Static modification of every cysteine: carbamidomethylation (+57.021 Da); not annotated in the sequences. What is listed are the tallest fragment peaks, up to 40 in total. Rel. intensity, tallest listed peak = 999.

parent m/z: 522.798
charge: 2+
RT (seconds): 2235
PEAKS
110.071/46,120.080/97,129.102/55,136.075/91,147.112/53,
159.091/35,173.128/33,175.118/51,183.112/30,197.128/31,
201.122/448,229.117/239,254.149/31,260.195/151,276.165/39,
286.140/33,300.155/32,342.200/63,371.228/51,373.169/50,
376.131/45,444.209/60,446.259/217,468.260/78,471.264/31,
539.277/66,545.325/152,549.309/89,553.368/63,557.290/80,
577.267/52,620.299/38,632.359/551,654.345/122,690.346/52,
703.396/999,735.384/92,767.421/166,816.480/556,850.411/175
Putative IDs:
* DLLASVGELK	99%
Chemical formula: C46H81N11O16 | Bond coverage: 7 of 9 | Measured neutral mass: 1043.581 Da | Order not fixed by the main ion series: D1-L2, G7-E8
Interpreted peaks: 129.102 -> y1-H2O, 147.112 -> y1, 201.122 -> a2, 229.117 -> b2, 260.195 -> y2, 286.140 -> internal-VGE, 300.155 -> internal-GEL, 342.200 -> b3, 371.228 -> y3-H2O, 373.169 -> internal-SVGE, 446.259 -> y4, 545.325 -> y5, 632.359 -> y6, 703.396 -> y7, 816.480 -> y8

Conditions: The sample under study is from Polytomella sp. SAG 198.80. Sample details: strain: SAG 198.80; material: cells; medium: HAP medium with acetate (1 gC/L); time: exponential growth phase. Proteins were proteolysed with trypsin. The measurements were made on Q Exactive HF.